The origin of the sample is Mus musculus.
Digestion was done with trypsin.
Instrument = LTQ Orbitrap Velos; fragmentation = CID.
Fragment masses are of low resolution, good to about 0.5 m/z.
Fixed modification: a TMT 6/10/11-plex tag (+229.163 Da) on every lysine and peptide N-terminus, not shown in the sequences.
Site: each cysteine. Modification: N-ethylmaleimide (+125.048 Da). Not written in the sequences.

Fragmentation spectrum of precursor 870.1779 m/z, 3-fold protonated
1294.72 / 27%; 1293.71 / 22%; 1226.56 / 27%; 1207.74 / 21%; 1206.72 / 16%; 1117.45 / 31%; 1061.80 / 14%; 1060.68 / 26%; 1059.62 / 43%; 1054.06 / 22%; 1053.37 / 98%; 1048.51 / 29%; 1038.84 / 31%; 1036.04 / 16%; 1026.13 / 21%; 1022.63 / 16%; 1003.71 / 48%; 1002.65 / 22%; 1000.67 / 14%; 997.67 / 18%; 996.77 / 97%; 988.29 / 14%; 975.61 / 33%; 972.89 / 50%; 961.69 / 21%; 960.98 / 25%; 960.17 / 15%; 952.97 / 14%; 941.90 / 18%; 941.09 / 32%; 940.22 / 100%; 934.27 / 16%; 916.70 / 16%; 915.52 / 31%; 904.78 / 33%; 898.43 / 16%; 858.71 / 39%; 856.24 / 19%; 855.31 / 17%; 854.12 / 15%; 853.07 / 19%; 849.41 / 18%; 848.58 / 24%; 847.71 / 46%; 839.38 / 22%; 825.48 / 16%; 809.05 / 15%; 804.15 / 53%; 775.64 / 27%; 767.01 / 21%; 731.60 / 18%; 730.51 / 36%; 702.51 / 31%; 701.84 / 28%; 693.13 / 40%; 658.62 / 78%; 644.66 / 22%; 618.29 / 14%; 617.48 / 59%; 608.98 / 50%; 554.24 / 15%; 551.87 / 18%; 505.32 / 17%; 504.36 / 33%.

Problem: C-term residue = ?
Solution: Lysine (K)

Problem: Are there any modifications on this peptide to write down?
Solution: No, nothing to report.

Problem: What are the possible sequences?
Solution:
* KWSIENVSFGSGGALLQK: 0.99

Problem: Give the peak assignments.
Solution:
940.22,b14^2+
1053.37,b16^2+
996.77,b15^2+
658.62,b7^2+
617.48,y3
804.15,b10^2+
608.98,b6^2+
847.71,b11^2+
1059.62,y9
858.71,y6
730.51,y4
504.36,y2
904.78,b13^2+
915.52,y7
1117.45,b17^2+
701.84,b8^2+
775.64,b9^2+
1060.68,y9 iso1
1293.71,y11
1002.65,y8
731.60,y4 iso1
551.87,b5^2+
916.70,y7 iso1
1206.72,y10
618.29,y3 iso1

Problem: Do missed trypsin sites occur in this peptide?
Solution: After K1; 1 in total.

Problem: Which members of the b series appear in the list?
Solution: b5, b6, b7, b8, b9, b10, b11, b13, b14, b15, b16 and b17.

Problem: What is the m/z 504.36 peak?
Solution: The ion y2 gives the peak at m/z 504.36; it corresponds to the last 2 residues (QK), charge 1+.

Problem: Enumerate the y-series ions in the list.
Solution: y2, y3, y4, y6, y7, y8, y9, y10 and y11.